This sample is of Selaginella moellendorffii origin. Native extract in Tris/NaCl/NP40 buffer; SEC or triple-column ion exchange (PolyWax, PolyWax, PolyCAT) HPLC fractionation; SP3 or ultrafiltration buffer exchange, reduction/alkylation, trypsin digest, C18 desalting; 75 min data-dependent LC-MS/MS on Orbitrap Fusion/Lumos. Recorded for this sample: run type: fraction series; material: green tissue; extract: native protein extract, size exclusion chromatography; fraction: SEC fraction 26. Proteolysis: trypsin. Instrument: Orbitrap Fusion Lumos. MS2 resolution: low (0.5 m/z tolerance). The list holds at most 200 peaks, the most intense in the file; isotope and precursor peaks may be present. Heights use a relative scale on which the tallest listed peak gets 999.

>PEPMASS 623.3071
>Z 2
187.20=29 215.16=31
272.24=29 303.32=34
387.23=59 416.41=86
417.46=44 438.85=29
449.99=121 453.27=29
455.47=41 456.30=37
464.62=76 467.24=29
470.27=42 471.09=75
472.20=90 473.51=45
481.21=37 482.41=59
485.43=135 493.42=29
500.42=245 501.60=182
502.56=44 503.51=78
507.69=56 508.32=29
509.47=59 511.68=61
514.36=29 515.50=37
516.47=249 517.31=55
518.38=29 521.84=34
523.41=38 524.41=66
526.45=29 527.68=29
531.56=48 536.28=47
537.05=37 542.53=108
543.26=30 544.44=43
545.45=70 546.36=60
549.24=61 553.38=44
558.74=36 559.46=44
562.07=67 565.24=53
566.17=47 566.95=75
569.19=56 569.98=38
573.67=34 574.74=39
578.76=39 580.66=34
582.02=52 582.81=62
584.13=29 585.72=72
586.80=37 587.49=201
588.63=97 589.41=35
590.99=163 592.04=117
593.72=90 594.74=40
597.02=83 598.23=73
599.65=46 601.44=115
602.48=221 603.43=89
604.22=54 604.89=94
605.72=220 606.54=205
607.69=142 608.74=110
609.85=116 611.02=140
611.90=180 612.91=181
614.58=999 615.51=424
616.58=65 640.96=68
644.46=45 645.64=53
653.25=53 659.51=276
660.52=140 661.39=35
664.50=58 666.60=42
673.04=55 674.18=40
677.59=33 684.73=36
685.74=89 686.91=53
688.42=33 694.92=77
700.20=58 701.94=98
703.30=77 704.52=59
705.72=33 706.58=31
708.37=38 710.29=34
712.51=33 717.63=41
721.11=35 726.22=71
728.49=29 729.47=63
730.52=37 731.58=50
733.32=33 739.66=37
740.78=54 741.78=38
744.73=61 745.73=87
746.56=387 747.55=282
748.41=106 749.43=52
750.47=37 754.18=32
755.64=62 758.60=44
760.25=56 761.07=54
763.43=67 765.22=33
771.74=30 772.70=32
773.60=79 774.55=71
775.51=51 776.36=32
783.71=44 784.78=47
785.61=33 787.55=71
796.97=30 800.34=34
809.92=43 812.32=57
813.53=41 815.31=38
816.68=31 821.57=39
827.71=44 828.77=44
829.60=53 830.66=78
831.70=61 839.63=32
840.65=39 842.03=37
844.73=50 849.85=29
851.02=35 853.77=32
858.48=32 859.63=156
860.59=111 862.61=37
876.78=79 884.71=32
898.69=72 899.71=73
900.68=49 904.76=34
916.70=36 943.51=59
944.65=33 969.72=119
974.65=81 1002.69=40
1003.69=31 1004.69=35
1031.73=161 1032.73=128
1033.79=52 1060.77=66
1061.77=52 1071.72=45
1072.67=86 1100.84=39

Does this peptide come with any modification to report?
None.

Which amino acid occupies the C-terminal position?
R = arginine.

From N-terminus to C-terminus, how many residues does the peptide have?
The peptide has 11 residues.

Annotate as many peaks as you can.
272.24 y2; 416.41 b4; 587.49 y5; 588.63 y5 isotope; 614.58 precursor-H2O²⁺; 659.51 b6; 660.52 b6 isotope; 974.65 b9; 1072.67 y10-NH3

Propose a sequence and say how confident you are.
* RGTTGWNSNPR, 90%

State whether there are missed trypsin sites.
Yes, 1; the enzyme did not cut after R1.

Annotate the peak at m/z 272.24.
m/z 272.24 corresponds to y2, i.e. the last 2 residues (PR), charge 1+.

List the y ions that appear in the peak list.
y2 and y5.